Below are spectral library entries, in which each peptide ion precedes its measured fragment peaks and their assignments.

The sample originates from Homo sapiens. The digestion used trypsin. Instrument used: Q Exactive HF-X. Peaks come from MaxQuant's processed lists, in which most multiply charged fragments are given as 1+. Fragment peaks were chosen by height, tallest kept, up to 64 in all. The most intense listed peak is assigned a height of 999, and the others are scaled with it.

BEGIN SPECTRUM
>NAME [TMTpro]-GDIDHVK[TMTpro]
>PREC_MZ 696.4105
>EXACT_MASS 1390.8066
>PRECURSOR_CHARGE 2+
110.0717 (124) = Imm-H; 172.0717 (49); 173.1498 (23); 175.1190 (27); 179.1698 (25)
209.1397 (26) = HV-CO internal; 230.1704 (256); 232.1771 (51); 233.1800 (75); 237.1347 (35) = HV internal
253.0932 (30) = DH internal; 271.1403 (105); 290.1807 (23); 305.2143 (132) = tag ion; 352.1616 (20) = DHV internal
362.2358 (51) = b(1); 366.1775 (21) = IDH internal; 388.2880 (57); 421.7205 (20) = b(5) 2+; 450.3166 (24)
451.3206 (645) = y(1); 458.2846 (21) = y(5) 2+; 477.2635 (412) = b(2); 526.3098 (68); 530.3216 (25)
531.3249 (29); 532.3282 (61); 550.3895 (331) = y(2); 562.3522 (31) = a(3); 590.3477 (99) = b(3)
607.3749 (43); 682.2960 (21); 686.3103 (53); 687.4076 (31) = prec-H2O 2+; 687.4482 (578) = y(3)
705.3751 (776) = b(4); 753.3665 (31); 758.3869 (27); 780.3665 (28); 781.3661 (61)
781.4366 (19); 785.3801 (23); 786.3807 (49); 802.4752 (118) = y(4); 814.4388 (179) = a(5)
842.4341 (569) = b(5); 913.5084 (134) = a(6); 915.5603 (127) = y(5); 941.5026 (240) = b(6); 959.5126 (46)
1006.5323 (26); 1023.5648 (27); 1030.5846 (20) = y(6); 1087.6095 (74); 1144.6344 (21)
1159.6444 (46); 1162.6517 (67); 1211.6707 (40); 1213.6591 (122); 1218.6766 (225)
1230.6780 (742); 1235.6927 (999); 1260.6740 (32); 1391.8159 (747) = prec
END SPECTRUM
Conf.: near certain

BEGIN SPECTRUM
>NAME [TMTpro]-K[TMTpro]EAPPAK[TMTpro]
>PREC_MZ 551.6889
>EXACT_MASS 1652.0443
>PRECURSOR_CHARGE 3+
110.0717 (162); 169.0973 (36); 175.1191 (102); 209.5536 (49); 230.1705 (264)
232.1771 (51); 233.1799 (75); 284.1607 (32); 305.2142 (163) = tag ion; 322.2410 (36)
323.2249 (82); 355.2641 (39); 388.2882 (81); 451.3207 (260) = y(1); 487.2995 (34)
522.3578 (136) = y(2); 555.3264 (209); 559.3383 (45); 560.3398 (63); 561.3444 (181)
576.3796 (63); 582.3985 (58); 619.3408 (49); 619.4110 (433) = y(3); 705.4250 (95)
709.4355 (32); 710.4396 (33); 711.4419 (63); 716.4638 (999) = y(4); 737.5170 (104) = b(1)
753.4810 (33); 754.4828 (85); 776.4608 (201); 780.4710 (131); 782.4778 (164)
787.5002 (109) = y(5); 838.5645 (122) = a(2); 866.5603 (440) = b(2); 878.5348 (58); 883.5608 (37)
909.6025 (206) = a(3); 916.5436 (53) = y(6); 937.5975 (438) = b(3); 941.5145 (66); 948.5408 (36)
1034.6504 (84) = b(4); 1038.6820 (86); 1046.6177 (36); 1102.6521 (73); 1192.7230 (42)
1267.7642 (74); 1324.7892 (47); 1328.7913 (39); 1330.7808 (93); 1331.7809 (205)
1338.8020 (109); 1340.8123 (75); 1342.8176 (201); 1344.8152 (106); 1348.8497 (38)
1423.8833 (80); 1491.9171 (290); 1496.9294 (565); 1653.0526 (156) = prec
END SPECTRUM
Conf.: near certain

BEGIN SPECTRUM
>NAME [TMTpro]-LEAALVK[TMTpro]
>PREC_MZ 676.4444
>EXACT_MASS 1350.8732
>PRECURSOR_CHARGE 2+
110.0717 (332); 120.0810 (61); 136.0758 (100); 173.1497 (66); 175.1191 (141)
175.1563 (42); 178.1666 (43); 179.1698 (58); 230.1703 (656); 232.1767 (104)
233.1799 (172); 242.1501 (53); 248.1941 (53); 259.1451 (46); 272.1239 (46) = EAA internal
290.1823 (79); 296.2032 (60); 300.4422 (81); 305.2140 (512) = tag ion; 323.2245 (146)
355.2339 (72) = AALV internal; 371.2276 (56); 376.2523 (67); 388.2884 (156); 390.3037 (172) = a(1)
406.2608 (111); 418.2985 (348) = b(1); 420.2414 (47); 434.2574 (720); 451.3200 (999) = y(1)
519.3466 (177) = a(2); 547.3419 (747) = b(2); 549.2841 (67); 550.3898 (359) = y(2); 560.3734 (53)
564.4049 (249); 565.3248 (73); 590.3849 (45) = a(3); 618.3792 (287) = b(3); 632.4315 (73)
660.4250 (391); 663.4738 (162) = y(3); 689.4159 (498) = b(4); 692.4642 (169); 712.3467 (85)
733.4420 (55); 734.5092 (95) = y(4); 760.4918 (48); 788.4841 (516); 802.5001 (476) = b(5)
805.5483 (257) = y(5); 873.5734 (47) = a(6); 901.5676 (381) = b(6); 918.6334 (85); 931.5204 (63)
934.5884 (61) = y(6); 1047.6732 (69); 1122.7168 (75); 1178.7405 (68); 1190.7438 (675)
1191.6333 (154); 1196.6497 (254); 1196.7609 (865); 1351.8806 (489) = prec
END SPECTRUM
Conf.: near certain

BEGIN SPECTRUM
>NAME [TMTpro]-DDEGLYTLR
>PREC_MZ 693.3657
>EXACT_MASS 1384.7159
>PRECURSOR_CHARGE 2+
112.0874 (47) = Imm-R-NH3; 115.0871 (36); 116.0710 (49); 136.0759 (289) = Imm-Y; 156.1133 (54)
158.0927 (99) = y(1)-NH3; 175.1192 (552) = y(1); 187.1443 (75) = TL-CO internal; 215.1394 (52) = TL internal; 230.1705 (159)
232.1772 (39); 233.1803 (53); 247.1082 (36) = YT-H2O internal; 265.1186 (46) = YT internal; 271.1768 (67) = y(2)-NH3
288.2031 (98) = y(2); 300.4447 (42); 302.0984 (87) = DEG internal; 305.2146 (102) = tag ion; 323.2260 (37)
360.1929 (33); 372.2248 (60) = y(3)-NH3; 389.2514 (62) = y(3); 405.2777 (53); 415.1831 (38) = DEGL internal
420.2415 (69) = b(1); 433.2737 (255); 451.3207 (155); 535.2664 (116) = b(2); 546.3589 (94)
548.3737 (46); 552.3159 (41) = y(4); 582.3626 (95); 617.3969 (95); 664.3135 (63) = b(3)
704.4288 (97); 721.3339 (273) = b(4); 722.4206 (330) = y(6); 769.4656 (41); 804.5014 (32)
806.4257 (136) = a(5); 833.4528 (53) = y(7)-H2O; 834.4182 (290) = b(5); 840.5059 (29); 851.4632 (645) = y(7)
934.5402 (31); 949.4713 (36) = y(8)-NH3; 966.4896 (448) = y(8); 969.4914 (29) = a(6); 997.4833 (84) = b(6)
1064.4937 (31); 1080.5197 (74) = b(7)-H2O; 1138.5409 (36); 1153.5560 (31); 1156.5647 (36)
1180.5660 (30); 1207.5643 (269); 1211.5771 (334); 1224.5883 (999); 1224.7137 (112)
1229.6053 (968); 1230.7340 (152); 1255.5959 (75); 1385.7264 (350) = prec
END SPECTRUM
Conf.: near certain